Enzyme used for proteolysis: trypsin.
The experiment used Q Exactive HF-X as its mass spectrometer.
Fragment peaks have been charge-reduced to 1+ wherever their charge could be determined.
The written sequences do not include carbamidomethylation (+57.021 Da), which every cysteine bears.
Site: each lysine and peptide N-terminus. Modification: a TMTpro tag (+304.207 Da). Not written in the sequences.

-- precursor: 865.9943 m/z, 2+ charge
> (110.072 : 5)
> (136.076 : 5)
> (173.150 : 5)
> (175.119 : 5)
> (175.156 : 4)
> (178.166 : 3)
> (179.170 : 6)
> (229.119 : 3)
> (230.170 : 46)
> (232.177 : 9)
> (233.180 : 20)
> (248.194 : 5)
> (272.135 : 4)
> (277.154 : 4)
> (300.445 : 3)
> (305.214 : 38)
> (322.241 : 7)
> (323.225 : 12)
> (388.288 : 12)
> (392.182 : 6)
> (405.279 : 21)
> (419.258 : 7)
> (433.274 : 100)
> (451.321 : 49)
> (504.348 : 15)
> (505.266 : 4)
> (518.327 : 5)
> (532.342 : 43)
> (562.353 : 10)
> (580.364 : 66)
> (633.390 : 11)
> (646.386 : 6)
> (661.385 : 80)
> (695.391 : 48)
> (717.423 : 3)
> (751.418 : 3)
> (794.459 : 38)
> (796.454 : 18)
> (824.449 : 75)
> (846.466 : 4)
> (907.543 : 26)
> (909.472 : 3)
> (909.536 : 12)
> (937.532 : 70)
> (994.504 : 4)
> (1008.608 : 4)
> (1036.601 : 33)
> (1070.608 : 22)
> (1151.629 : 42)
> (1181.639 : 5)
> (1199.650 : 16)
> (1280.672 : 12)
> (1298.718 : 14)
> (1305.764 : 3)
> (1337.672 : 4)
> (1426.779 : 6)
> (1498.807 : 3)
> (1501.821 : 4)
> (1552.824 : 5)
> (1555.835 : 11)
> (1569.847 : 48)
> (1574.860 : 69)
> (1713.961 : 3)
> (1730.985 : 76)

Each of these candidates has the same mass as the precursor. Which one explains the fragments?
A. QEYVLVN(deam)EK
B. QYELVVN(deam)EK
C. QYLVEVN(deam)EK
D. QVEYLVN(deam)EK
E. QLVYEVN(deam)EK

Answer: D

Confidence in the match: 99%
Fragment matches: immonium Y (136.076); internal VE (229.119); internal YL (277.154); tag ion (305.214); internal VEY (392.182); a1 (405.279); b1 (433.274); y1 (451.321); a2 (504.348); internal VEYL (505.266); b2 (532.342); y2-H2O (562.353); y2 (580.364); a3 (633.390); b3 (661.385); y3 (695.391); y4 (794.459); a4 (796.454); b4 (824.449); y5 (907.543); a5 (909.536); b5 (937.532); a6 (1008.608); b6 (1036.601); y6 (1070.608); b7 (1151.629); y7-H2O (1181.639); y7 (1199.650); b8 (1280.672); y8 (1298.718); precursor (1730.985)